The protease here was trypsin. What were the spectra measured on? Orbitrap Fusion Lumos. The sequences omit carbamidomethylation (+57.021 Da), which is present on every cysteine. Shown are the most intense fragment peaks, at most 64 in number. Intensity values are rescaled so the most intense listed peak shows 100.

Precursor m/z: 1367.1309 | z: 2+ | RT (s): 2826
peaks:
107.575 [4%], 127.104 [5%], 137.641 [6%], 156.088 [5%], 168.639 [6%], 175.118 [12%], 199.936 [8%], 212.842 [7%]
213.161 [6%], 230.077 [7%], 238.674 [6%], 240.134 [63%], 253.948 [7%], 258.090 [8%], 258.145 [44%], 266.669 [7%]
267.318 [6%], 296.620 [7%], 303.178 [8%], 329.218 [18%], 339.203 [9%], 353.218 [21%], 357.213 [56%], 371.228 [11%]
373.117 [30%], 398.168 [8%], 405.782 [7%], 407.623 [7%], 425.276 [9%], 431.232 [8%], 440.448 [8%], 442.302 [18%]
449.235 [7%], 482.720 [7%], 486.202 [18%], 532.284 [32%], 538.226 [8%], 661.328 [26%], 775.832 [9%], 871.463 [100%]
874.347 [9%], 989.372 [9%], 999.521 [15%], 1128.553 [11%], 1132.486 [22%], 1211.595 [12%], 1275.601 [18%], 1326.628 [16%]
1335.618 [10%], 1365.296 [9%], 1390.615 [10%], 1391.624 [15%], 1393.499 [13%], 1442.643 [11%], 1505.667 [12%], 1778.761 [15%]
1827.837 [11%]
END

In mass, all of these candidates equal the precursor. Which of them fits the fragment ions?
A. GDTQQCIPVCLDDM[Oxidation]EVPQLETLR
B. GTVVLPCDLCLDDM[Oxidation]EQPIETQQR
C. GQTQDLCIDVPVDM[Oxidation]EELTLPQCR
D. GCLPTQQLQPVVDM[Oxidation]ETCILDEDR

Best fit: B
Ion matches (b and y): 1 for A, 15 for B, 2 for C and 1 for D.

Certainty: high
Assigned peaks: y1 = 175.12, y2 = 303.18, y3 = 431.23, y4 = 532.28, y5 = 661.33, y7 = 871.46, y8 = 999.52, y9 = 1128.55, y10 = 1275.60, y11 = 1390.62, y12 = 1505.67, y14 = 1778.76, y18 2+ = 1132.49, b3 = 258.15, b4 = 357.21, y10-CH4SO = 1211.60, y11-CH4SO = 1326.63, b3-H2O = 240.13, b4-H2O = 339.20, a4 = 329.22, int(VL) = 213.16, int(PC) = 258.09, int(PCD) = 373.12, int(LPCD) = 486.20, y11 13C = 1391.62